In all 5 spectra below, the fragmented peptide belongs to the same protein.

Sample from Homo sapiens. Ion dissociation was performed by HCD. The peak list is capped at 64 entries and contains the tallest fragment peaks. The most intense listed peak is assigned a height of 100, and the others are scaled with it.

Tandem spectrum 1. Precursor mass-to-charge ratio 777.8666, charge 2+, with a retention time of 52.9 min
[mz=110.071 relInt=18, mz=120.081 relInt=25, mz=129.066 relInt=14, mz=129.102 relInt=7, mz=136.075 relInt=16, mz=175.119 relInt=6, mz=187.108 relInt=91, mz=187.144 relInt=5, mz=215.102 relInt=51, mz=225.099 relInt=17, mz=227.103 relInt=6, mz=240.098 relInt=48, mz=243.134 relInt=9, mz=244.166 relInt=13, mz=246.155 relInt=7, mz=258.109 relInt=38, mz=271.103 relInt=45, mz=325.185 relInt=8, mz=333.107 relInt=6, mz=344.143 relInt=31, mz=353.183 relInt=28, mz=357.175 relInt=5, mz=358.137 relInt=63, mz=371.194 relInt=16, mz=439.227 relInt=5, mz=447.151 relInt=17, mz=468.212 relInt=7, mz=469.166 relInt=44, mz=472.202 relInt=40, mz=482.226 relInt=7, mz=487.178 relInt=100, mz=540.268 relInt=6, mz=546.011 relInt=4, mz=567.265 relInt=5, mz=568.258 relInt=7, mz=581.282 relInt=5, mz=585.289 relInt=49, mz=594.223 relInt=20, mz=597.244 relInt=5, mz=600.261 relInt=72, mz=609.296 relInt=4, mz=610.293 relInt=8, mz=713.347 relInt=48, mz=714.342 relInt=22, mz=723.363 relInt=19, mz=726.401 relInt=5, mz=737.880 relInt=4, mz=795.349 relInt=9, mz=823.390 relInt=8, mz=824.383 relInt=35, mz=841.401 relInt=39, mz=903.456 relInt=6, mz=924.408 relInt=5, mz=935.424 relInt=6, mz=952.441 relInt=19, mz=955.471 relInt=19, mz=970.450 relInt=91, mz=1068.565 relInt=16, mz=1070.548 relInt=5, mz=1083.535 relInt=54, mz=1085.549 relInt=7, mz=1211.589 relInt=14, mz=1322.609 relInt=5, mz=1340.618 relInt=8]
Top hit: DVEQLEQLIESHD [0.99]
Peak identities:
487.178: y(4)
187.108: a(2)
970.450: y(8)
600.261: y(5)
358.137: y(3)
1083.535: y(9)
215.102: b(2)
585.289: b(5)
713.347: y(6)
240.098: internal-EQ-H2O
271.103: y(2)
469.166: y(4)-H2O
472.202: b(4)
841.401: y(7)
258.109: internal-EQ
824.383: b(7)-H2O
344.143: b(3)
353.183: internal-EQL-H2O
714.342: b(6)
955.471: b(8)
952.441: y(8)-H2O
110.071: immonium H
225.099: internal-SH
371.194: internal-EQL
1068.565: b(9)
1211.589: y(10)
243.134: internal-LE
1340.618: y(11)
823.390: y(7)-H2O
568.258: b(5)-NH3
1322.609: y(11)-H2O
357.175: y(6)^2

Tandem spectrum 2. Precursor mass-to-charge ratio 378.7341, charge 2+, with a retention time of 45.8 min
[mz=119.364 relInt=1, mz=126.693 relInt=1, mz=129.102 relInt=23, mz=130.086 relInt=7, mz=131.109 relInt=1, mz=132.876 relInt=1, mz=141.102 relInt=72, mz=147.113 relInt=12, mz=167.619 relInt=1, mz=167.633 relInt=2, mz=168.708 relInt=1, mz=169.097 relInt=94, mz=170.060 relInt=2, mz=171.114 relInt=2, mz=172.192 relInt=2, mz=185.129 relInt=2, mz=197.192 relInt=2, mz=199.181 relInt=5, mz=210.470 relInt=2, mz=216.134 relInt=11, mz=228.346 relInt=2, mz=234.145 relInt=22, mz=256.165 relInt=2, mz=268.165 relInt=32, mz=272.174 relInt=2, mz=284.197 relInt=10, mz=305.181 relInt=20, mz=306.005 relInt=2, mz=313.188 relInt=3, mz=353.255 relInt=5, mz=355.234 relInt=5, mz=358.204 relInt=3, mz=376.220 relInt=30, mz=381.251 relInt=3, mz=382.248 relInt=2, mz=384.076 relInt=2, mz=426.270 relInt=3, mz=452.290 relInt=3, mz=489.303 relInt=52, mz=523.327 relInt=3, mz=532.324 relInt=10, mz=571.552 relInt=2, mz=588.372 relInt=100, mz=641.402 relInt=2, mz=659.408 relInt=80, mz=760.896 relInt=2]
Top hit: PAVIAASK [0.99]
Peak identities:
588.372: y(6)
169.097: b(2)
659.408: y(7)
141.102: a(2)
489.303: y(5)
268.165: b(3)
376.220: y(4)
129.102: y(1)-H2O
234.145: y(2)
305.181: y(3)
147.113: y(1)
216.134: y(2)-H2O
284.197: internal-AVI
130.086: y(1)-NH3
355.234: internal-AVIA
353.255: a(4)
381.251: b(4)
452.290: b(5)
358.204: y(4)-H2O
523.327: b(6)
641.402: y(7)-H2O
256.165: internal-IAA
185.129: internal-IA
171.114: internal-AV

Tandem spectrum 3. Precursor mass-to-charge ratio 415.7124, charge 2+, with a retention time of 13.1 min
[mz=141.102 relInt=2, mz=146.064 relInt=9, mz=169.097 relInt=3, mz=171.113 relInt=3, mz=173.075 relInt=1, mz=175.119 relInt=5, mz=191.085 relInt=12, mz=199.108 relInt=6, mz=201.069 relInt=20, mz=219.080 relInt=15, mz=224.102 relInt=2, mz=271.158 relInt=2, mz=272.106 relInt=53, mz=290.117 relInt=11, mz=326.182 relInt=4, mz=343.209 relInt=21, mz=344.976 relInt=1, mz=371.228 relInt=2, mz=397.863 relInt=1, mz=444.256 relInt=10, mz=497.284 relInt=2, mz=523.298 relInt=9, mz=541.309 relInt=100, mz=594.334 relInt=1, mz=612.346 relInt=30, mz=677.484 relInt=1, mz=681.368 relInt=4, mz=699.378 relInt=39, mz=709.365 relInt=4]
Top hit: MSAPTPAR [0.99]
Peak identities:
541.309: y(5)
272.106: b(3)-H2O
699.378: y(7)
612.346: y(6)
343.209: y(3)
201.069: b(2)-H2O
219.080: b(2)
191.085: a(2)
290.117: b(3)
444.256: y(4)
523.298: y(5)-H2O
199.108: internal-PT
175.119: y(1)
681.368: y(7)-H2O
326.182: y(3)-NH3
169.097: internal-AP
171.113: internal-PT-CO
271.158: y(5)^2
141.102: internal-AP-CO
594.334: y(6)-H2O

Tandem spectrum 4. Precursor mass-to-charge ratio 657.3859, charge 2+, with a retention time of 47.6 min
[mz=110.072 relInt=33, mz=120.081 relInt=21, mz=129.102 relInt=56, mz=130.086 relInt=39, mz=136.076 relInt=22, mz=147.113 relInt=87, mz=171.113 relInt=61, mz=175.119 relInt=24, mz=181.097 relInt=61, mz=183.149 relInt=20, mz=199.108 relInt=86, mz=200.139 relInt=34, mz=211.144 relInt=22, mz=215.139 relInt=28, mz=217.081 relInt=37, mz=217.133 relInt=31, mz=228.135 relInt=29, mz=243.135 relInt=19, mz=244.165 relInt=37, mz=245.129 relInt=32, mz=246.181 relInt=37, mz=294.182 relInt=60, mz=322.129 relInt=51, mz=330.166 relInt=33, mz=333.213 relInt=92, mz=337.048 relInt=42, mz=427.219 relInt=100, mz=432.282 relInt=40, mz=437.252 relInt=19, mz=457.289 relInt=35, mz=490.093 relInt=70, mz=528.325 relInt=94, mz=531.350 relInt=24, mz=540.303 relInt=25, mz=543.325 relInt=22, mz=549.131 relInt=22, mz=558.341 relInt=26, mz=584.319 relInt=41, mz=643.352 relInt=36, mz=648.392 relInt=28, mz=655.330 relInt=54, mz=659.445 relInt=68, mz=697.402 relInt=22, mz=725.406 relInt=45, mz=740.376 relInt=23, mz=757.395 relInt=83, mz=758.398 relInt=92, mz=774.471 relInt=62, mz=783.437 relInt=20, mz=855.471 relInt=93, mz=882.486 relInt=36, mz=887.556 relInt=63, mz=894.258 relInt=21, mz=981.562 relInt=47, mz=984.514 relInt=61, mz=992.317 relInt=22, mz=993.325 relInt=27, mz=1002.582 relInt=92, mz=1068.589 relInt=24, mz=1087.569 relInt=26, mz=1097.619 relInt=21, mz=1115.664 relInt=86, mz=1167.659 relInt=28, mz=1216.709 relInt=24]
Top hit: PTLDLDKVVSVK [0.99]
Peak identities:
427.219: b(4)
1002.582: y(9)
333.213: y(3)
147.113: y(1)
199.108: b(2)
1115.664: y(10)
659.445: y(6)
887.556: y(8)
774.471: y(7)
171.113: a(2)
181.097: b(2)-H2O
294.182: b(3)-H2O
129.102: y(1)-H2O
655.330: b(6)
981.562: b(9)
432.282: y(4)
130.086: y(1)-NH3
246.181: y(2)
882.486: b(8)
330.166: internal-TLD
1167.659: b(11)
215.139: internal-TL
558.341: y(10)^2
540.303: b(5)
1216.709: y(11)
1068.589: b(10)
531.350: y(5)

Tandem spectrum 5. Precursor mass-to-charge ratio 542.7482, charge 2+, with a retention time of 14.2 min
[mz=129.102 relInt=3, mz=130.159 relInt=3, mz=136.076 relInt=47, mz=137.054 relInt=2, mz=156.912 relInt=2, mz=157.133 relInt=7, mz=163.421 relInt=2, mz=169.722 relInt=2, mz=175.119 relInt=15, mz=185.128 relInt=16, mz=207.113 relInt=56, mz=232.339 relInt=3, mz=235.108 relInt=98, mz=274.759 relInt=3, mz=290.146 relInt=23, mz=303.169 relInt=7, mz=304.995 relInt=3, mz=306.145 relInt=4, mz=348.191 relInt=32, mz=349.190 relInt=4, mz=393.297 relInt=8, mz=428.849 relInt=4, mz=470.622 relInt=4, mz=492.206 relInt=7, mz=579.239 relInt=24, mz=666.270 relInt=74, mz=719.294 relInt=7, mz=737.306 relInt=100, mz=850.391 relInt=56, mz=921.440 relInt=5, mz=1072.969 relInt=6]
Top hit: YAIASSSDDR [0.99]
Peak identities:
737.306: y(7)
235.108: b(2)
666.270: y(6)
207.113: a(2)
850.391: y(8)
136.076: immonium Y
348.191: b(3)
579.239: y(5)
290.146: y(2)
185.128: internal-AI
175.119: y(1)
492.206: y(4)
157.133: internal-AI-CO
719.294: y(7)-H2O

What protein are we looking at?
Ubiquitin-like modifier-activating enzyme ATG7 (ATG7, O95352).

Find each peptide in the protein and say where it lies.
MSAPTPAR (72-79), PTLDLDKVVSVK (346-357), DVEQLEQLIESHD (457-469), PAVIAASK (484-491), YAIASSSDDR (602-611).

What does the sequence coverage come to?
The covered part amounts to 51 of 703 residues (7%).